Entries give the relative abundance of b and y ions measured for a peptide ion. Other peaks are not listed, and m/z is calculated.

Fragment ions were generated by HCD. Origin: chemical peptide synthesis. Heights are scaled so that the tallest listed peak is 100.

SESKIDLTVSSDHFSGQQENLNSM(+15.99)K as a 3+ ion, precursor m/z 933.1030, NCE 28
147.113 16 y1
217.082 41 b2
294.148 23 y2
304.114 28 b3
381.180 42 y3
432.209 36 b4
495.223 52 y4
545.293 78 b5
608.307 17 y5
660.320 36 b6
700.339 73 b13^2+
773.404 19 b7
851.393 19 y7
962.429 19 y17^2+
1012.953 28 y18^2+
1038.479 20 b19^2+
1095.501 100 b20^2+
1127.008 47 y20^2+
1152.043 88 b21^2+
1164.531 20 y10
1183.550 31 y21^2+
1251.563 44 y11
1252.580 44 b23^2+
1262.611 25 b12
1398.632 23 y12
1399.670 29 b13

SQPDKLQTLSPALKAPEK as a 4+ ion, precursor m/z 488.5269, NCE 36
147.113 46 y1
216.098 100 b2
276.155 9 y2
286.674 8 y5^2+
373.208 82 y3
378.734 5 y7^2+
427.261 73 y8^2+
444.245 73 y4
470.777 21 y9^2+
527.319 3 y10^2+
572.340 39 y5
579.337 6 y16^3+
669.357 6 b6
685.424 33 y6
756.461 35 y7
762.461 6 y14^2+
853.514 92 y8
940.546 36 y9
1053.630 7 y10
1154.678 7 y11
1282.737 3 y12

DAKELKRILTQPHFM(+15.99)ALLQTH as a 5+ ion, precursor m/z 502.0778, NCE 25
156.077 9 y1
187.071 1 b2
193.095 1 y3^2+
249.637 5 y4^2+
257.124 9 y2
306.179 1 y5^2+
343.198 1 b6^2+
385.183 13 y3
390.240 1 b10^3+
421.248 1 b7^2+
432.926 1 b11^3+
444.209 1 b4
488.750 1 y8^2+
498.267 42 y4
510.963 3 b13^3+
534.332 1 b9^2+
557.279 1 y9^2+
557.293 1 b5
559.986 4 b14^3+
584.856 1 b10^2+
605.805 3 y10^2+
608.998 34 b15^3+
611.351 4 y5
632.677 100 b16^3+
670.372 14 b17^3+
682.388 1 y6
708.066 1 b18^3+
765.941 1 b13^2+
839.475 1 b14^2+
948.512 1 b16^2+
1005.054 1 b17^2+

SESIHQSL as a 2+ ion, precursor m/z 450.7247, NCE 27
110.071 6 imm H
132.102 19 y1
217.082 71 b2
219.134 11 y2
304.114 6 b3
341.661 3 b6^2+
347.193 8 y3
385.177 2 b7^2+
407.209 3 y7^2+
484.251 41 y4
554.257 9 b5
597.336 10 y5
682.315 10 b6
684.367 100 y6
769.348 11 b7
813.410 7 y7

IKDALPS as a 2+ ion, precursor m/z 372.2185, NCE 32
106.050 1 y1
203.103 100 y2
242.186 6 b2
316.187 1 y3
357.213 10 b3
428.250 26 b4
541.334 6 b5
630.346 2 y6

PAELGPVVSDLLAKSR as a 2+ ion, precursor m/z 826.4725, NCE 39
169.097 76 b2
175.119 17 y1
262.151 7 y2
298.140 100 b3
390.246 7 y3
411.224 11 b4
445.259 1 y8^2+
461.283 10 y4
468.245 4 b5
494.793 1 y9^2+
565.298 2 b6
574.367 8 y5
592.854 3 y11^2+
621.364 2 y12^2+
664.366 2 b7
687.451 46 y6
763.435 1 b8
802.478 8 y7
889.510 33 y8
988.579 27 y9
1087.647 8 y10
1184.700 44 y11
1241.721 55 y12
1354.805 15 y13
1483.848 5 y14
1554.885 4 y15

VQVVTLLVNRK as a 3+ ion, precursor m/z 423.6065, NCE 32
147.113 58 y1
228.134 62 b2
315.208 14 y5^2+
327.203 16 b3
417.257 42 y3
422.274 33 y7^2+
516.325 100 y4
629.409 85 y5
742.493 37 y6
843.541 90 y7
942.609 42 y8

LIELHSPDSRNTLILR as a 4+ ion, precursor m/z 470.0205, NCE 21
175.119 2 y1
227.175 11 b2
303.684 1 b5^2+
347.200 2 b6^2+
356.218 1 b3
395.563 2 y10^3+
401.287 1 y3
424.574 1 y11^3+
453.240 1 b8^2+
486.801 24 y8^2+
507.955 7 y13^3+
550.969 100 y14^3+
588.664 41 y15^3+
592.841 9 y10^2+
606.361 1 b5
636.357 7 y11^2+
704.886 3 y12^2+
761.428 1 y13^2+

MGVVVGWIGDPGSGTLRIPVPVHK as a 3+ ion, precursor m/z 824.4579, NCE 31
147.113 15 y1
189.069 23 b2
284.172 31 y2
288.138 65 b3
387.206 34 b4
480.293 28 y4
486.274 5 b5
543.296 3 b6
676.414 5 y6
729.433 100 y14^2+
815.457 22 y16^2+
871.999 15 y17^2+
898.480 4 b18^2+
899.481 3 b9
965.039 10 y18^2+
993.550 34 y19^2+
996.540 5 b20^2+
1043.084 15 y20^2+
1094.601 2 b22^2+
1457.859 16 y14